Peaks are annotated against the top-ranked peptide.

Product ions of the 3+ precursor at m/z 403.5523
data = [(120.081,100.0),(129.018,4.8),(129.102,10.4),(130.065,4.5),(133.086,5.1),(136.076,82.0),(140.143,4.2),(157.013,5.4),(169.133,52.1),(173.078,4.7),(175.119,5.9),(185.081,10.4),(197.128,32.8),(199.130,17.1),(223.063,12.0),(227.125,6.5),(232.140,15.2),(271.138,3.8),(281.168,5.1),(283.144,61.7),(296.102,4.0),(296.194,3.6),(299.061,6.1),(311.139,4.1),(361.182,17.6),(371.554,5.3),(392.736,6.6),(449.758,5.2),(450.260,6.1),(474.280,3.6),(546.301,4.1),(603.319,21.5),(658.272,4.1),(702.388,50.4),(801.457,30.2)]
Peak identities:
m/z 175.119: y_1 +R
m/z 232.140: y_2 +G
m/z 361.182: y_3 +E
m/z 603.319: y_4 +K[GG]
m/z 702.388: y_5 +V
m/z 801.457: y_6 +V
m/z 449.758: y_7++ +P
m/z 311.139: b_2 +FY
m/z 283.144: a_2
m/z 169.133: internal-PV-CO
m/z 197.128: internal-PV
m/z 120.081: immonium F
m/z 136.076: immonium Y
Proposed peptides:
1. FYPVVK[GG]EGR: 0.99
Modifications: a diglycine remnant of ubiquitin on K6
Calculated monoisotopic mass: 1207.6350 Da
Precursor mass error: +0.1 ppm
Explained intensity: 78%
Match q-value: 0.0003
Taxon: Homo sapiens
Neutral mass: 1207.635 Da
Residues the ladder does not order: F1-Y2

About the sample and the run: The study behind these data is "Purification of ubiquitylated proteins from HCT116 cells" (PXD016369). The origin of the sample is Homo sapiens. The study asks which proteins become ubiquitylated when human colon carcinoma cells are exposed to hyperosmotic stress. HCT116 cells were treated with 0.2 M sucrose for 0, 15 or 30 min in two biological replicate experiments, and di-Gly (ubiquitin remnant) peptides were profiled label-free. The sample: strain: HCT116; material: cells; health: colon carcinoma; treatment: untreated; dose: 0 M; time: 0 min; extract: di-Gly peptide enrichment of TUBE-captured ubiquitylated proteins. The proteins were cleaved with trypsin. Mass spectrometer: Q Exactive.